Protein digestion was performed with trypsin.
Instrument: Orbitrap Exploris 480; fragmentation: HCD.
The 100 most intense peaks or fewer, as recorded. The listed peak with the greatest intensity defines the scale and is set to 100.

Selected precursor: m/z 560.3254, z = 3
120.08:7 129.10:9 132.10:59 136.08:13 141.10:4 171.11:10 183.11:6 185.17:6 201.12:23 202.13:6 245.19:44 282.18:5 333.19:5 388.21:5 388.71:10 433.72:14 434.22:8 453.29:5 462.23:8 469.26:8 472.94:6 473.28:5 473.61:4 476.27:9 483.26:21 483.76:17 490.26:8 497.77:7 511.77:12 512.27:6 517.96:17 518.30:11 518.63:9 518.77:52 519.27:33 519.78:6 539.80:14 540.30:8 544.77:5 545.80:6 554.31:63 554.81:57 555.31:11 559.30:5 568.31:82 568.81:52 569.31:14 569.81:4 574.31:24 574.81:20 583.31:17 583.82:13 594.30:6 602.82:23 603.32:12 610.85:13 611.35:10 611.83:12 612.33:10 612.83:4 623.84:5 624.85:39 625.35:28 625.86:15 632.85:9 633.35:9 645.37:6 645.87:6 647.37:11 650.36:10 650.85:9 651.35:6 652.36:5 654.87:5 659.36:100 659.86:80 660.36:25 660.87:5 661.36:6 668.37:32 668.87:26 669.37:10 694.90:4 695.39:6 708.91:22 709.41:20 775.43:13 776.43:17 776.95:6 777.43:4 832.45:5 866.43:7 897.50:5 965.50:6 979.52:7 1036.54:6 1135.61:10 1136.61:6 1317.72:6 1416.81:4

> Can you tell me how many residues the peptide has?
The peptide is 17 residues long.

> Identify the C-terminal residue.
Leucine or isoleucine (L/I).

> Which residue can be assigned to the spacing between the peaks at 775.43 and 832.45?
gap=57.02; residue=glycine (G); residue mass=57.02

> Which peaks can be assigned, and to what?
132.10 (y1 +L), 245.19 (y2 +I), 171.11 (b2 +LG), 453.29 (b5 +PGK), 647.37 (b7 +GH), 775.43 (b8 +Q), 388.21 (b8++), 832.45 (b9 +G), 979.52 (b10 +F), 490.26 (b10++), 1036.54 (b11 +G), 518.77 (b11++), 1135.61 (b12 +V), 568.31 (b12++), 624.85 (b13++ +L), 668.37 (b14++ +S), 1317.72 (b14-H2O), 659.36 (b14-H2O++), 183.11 (int LS-H2O), 201.12 (int LS), 120.08 (imm F), 202.13 (int LS M+1), 519.27 (b11++ M+1), 519.78 (b11++ M+2), 568.81 (b12++ M+1), 569.31 (b12++ M+2), 569.81 (b12++ M+3), 625.35 (b13++ M+1), 625.86 (b13++ M+2), 659.86 (b14-H2O++ M+1), 660.36 (b14-H2O++ M+2), 660.87 (b14-H2O++ M+3), 668.87 (b14++ M+1), 669.37 (b14++ M+2), 1136.61 (b12 M+1)

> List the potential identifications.
#1 LGPGKGHQGFGVLSVIL (99%)

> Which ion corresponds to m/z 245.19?
m/z 245.19 is identified as y2, representing the last 2 residues (IL), charge 1+.

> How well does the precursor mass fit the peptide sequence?
With a calculated m/z of 560.3262, the error comes to -1.3 ppm.

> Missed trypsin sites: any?
1, C-terminal to K5.

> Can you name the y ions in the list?
y1 and y2.